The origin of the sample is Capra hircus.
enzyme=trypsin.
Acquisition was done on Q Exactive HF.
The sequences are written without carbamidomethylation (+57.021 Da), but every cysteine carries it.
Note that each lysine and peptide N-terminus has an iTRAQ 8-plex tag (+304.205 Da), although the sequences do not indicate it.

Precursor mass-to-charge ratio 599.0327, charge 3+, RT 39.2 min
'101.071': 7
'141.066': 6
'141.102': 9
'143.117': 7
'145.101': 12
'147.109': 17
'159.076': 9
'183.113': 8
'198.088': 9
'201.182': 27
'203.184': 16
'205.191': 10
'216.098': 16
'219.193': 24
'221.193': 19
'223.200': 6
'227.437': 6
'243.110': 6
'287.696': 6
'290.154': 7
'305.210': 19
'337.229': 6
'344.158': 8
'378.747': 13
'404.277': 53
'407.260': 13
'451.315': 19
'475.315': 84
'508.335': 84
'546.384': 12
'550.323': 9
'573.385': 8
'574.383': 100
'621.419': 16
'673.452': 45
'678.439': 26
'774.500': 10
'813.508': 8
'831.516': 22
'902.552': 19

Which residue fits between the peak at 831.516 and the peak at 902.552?
The gap amounts to 71.036; the matching residue is alanine (A) at residue mass 71.037.

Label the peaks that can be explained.
internal-TG-18: 141.07
internal-TG: 159.08
internal-NT-18: 198.09
internal-NT: 216.10
whole tag: 305.21
b1: 404.28
y1: 451.32
b2: 475.32
y2: 508.34
a3: 546.38
b3: 574.38
y3: 621.42
b4: 673.45
y4: 678.44
b5: 774.50
b6-18: 813.51
b6: 831.52
b7: 902.55

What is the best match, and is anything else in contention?
VAVVTGANTGIGK
Confidence: very high

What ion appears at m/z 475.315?
m/z 475.315 is due to b2, that is, the first 2 residues (VA), charge 1+.

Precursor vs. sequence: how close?
Using the theoretical m/z of 599.0348, one obtains an error of -3.4 ppm.

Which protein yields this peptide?
NADP-retinol dehydrogenase (RDH11, A0A452FCU3), residues 41 to 53.